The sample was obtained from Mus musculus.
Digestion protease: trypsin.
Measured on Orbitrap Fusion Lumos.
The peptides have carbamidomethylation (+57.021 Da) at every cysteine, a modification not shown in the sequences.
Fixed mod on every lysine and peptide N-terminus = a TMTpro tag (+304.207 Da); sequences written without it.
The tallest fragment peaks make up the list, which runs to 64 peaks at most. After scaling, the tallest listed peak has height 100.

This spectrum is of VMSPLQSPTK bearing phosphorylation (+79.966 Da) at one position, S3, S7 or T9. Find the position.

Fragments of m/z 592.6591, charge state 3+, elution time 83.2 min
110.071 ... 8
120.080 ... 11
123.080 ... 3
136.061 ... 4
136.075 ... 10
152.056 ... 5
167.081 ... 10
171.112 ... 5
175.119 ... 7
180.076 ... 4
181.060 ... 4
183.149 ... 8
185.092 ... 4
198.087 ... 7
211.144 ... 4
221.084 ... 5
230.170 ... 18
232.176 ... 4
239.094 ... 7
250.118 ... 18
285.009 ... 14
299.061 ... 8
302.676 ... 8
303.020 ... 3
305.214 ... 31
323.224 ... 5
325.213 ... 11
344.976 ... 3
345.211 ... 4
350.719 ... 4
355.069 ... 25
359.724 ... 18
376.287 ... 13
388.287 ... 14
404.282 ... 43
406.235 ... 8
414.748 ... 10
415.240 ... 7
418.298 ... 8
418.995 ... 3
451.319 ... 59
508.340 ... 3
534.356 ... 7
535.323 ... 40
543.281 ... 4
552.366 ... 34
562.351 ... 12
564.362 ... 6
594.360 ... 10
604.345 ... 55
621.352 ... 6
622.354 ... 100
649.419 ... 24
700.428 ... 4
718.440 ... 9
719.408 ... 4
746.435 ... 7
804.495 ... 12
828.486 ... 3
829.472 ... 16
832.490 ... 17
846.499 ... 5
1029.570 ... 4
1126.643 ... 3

The peptide is VMSPLQS(+79.97)PTK, with the modification on S7. Looking at y3++ at 325.213, y2+ at 552.366 and y3+ at 649.419, the match is with S7, not with T9. Agreement with b3+ at 622.354, b4+ at 719.408 and b5+ at 832.490 is found for S7 but not for S3.

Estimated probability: 0.99
Fragment annotation: 167.081 is SP-H2O internal, 183.149 is PL-CO internal, 185.092 is SP internal, 211.144 is PL internal, 305.214 is intact tag, 325.213 is y3++, 359.724 is y4-H3PO4++, 376.287 is a1+, 404.282 is b1+, 451.319 is y1+, 534.356 is y2-H2O+, 535.323 is b2+, 552.366 is y2+, 594.360 is a3+, 604.345 is b3-H2O+, 622.354 is b3+, 649.419 is y3+, 718.440 is y4-H3PO4+, 719.408 is b4+, 804.495 is a5+, 832.490 is b5+, 846.499 is y5-H3PO4+, 1029.570 is b7-H3PO4+